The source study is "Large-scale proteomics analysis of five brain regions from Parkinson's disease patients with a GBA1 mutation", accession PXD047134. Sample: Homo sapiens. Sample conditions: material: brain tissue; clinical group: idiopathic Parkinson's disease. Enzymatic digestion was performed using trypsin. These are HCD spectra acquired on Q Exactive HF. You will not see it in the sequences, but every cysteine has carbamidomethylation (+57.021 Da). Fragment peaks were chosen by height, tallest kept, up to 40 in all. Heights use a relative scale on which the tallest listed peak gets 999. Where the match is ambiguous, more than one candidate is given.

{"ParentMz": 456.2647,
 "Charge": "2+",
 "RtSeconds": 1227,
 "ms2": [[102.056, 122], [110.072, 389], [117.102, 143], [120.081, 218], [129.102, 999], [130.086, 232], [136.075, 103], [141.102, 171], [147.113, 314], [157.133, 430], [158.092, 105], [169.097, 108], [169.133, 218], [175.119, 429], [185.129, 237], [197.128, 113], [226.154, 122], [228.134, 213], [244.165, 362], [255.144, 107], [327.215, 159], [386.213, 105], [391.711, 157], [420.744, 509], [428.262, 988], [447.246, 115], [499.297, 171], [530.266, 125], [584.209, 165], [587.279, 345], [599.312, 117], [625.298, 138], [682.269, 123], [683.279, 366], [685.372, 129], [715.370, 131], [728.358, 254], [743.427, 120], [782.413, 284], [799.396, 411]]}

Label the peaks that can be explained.
102.056 imm(E) | 129.102 y1-H2O | 130.086 y1-NH3 | 141.102 a2 | 147.113 y1 | 169.097 b2 | 226.154 y2-H2O | 244.165 y2 | 420.744 y7++ | 743.427 y6

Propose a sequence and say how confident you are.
{"APEKEIPK": "very high"}

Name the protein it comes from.
Neurofilament heavy polypeptide (NEFH, P12036), residues 809 to 816.